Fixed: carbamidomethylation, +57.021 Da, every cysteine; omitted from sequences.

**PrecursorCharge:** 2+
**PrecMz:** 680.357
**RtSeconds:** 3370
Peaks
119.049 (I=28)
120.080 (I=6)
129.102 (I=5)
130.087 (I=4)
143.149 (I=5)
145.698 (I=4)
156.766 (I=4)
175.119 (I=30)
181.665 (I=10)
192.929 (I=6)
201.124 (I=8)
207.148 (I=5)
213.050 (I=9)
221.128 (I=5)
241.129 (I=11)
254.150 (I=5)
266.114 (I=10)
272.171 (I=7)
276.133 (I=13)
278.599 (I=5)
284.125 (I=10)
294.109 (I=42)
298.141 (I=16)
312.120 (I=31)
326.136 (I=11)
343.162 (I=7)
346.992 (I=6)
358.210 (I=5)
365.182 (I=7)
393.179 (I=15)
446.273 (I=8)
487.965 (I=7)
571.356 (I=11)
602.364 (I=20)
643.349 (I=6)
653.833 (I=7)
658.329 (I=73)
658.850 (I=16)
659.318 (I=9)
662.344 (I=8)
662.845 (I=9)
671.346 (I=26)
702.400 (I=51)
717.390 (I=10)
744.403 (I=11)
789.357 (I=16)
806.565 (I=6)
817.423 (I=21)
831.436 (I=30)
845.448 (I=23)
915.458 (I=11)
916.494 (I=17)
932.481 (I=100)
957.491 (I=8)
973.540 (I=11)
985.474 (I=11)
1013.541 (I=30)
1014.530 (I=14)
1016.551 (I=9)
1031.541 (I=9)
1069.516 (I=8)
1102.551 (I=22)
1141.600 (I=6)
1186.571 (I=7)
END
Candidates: {"TRGEVDMPVTVR": "99%"}
Chemical formula: C56H98N18O19S; Theoretical neutral mass: 1358.6976 Da; Matched intensity: 23%; From protein: 3-methyl-2-oxobutanoate dehydrogenase subunit beta (bkdB, P9WIS1); Residues: 127-138; Protein's organism: Mycobacterium tuberculosis; Precursor neutral mass: 1358.699 Da; Residues whose order the peaks leave open: T1-R2, G3-E4, P8-V9, T10-V11
Peak annotations:
y1 175.12
y5 571.36
y6 702.40
y7 817.42
y8 916.49
y10 1102.55
b7 789.36
b9 985.47
y3-NH3 358.21
b2-NH3 241.13
p-H2O++ 671.35

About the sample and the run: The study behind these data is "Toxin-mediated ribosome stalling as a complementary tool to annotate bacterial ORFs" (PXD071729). Taxonomy: Mycobacterium tuberculosis H37Rv. The study uses induction of the ribosome-stalling toxin VapC4 in Mycobacterium tuberculosis to find newly synthesized proteins and help annotate open reading frames. A vapC4 expression plasmid was induced (or not) with anhydrotetracycline in a parental strain and a vapBC4 deletion strain, and nascent proteins were labelled and enriched. The proteins were cleaved with trypsin. Data were collected on Orbitrap Eclipse.